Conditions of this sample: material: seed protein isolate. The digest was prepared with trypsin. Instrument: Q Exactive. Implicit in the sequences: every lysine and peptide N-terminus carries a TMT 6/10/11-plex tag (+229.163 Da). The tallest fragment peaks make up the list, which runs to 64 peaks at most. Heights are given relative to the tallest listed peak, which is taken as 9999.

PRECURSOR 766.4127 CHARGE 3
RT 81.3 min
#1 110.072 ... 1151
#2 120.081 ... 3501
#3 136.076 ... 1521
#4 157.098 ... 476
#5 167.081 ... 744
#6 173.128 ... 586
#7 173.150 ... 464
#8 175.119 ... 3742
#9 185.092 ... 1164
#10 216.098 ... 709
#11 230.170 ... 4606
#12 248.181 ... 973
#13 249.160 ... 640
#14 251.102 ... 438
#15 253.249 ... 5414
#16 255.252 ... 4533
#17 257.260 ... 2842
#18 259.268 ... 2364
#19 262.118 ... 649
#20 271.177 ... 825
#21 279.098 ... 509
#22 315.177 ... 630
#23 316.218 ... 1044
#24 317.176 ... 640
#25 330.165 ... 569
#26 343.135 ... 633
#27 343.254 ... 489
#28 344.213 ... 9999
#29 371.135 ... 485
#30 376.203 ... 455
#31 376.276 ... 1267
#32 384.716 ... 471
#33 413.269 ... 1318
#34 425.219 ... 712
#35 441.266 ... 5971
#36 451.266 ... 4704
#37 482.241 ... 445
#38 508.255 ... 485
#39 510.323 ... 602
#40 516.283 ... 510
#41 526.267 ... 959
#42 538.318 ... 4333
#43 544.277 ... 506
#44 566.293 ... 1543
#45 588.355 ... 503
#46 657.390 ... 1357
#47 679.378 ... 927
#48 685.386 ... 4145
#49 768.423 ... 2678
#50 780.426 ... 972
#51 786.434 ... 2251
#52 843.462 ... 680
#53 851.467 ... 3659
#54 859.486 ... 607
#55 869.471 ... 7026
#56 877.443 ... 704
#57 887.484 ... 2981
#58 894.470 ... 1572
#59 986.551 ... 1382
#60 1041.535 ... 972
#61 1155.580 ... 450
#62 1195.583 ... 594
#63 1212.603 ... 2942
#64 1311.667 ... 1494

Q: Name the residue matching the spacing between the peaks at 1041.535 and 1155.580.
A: Here the gap is 114.045, a match for asparagine (N) with its residue mass of 114.043.

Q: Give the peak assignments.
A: {"y1": 175.119, "y3": 451.266, "y4": 566.293, "y5": 679.378, "y6": 780.426, "y7": 894.470, "y8": 1041.535, "y9": 1155.580, "y10": 1212.603, "y11": 1311.667, "b1": 344.213, "b2": 441.266, "b3": 538.318, "b4": 685.386, "b5": 786.434, "b6": 887.484, "b7": 986.551, "y2-NH3": 271.177, "y7-NH3": 877.443, "y10-NH3": 1195.583, "b5-H2O": 768.423, "b6-H2O": 869.471, "a1": 316.218, "a2": 413.269, "a3": 510.323, "a4": 657.390, "a6": 859.486, "VG internal": 157.098, "NT internal": 216.098, "DY-CO internal": 251.102, "NF internal": 262.118, "DY internal": 279.098, "TLD internal": 330.165, "PPFTT internal": 544.277, "imm. F": 120.081, "imm. Y": 136.076, "cleaved tag": 230.170}

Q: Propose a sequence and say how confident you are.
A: NPPFTTVVGNFNTLDYLR
Probability: 99%
Could also be: none close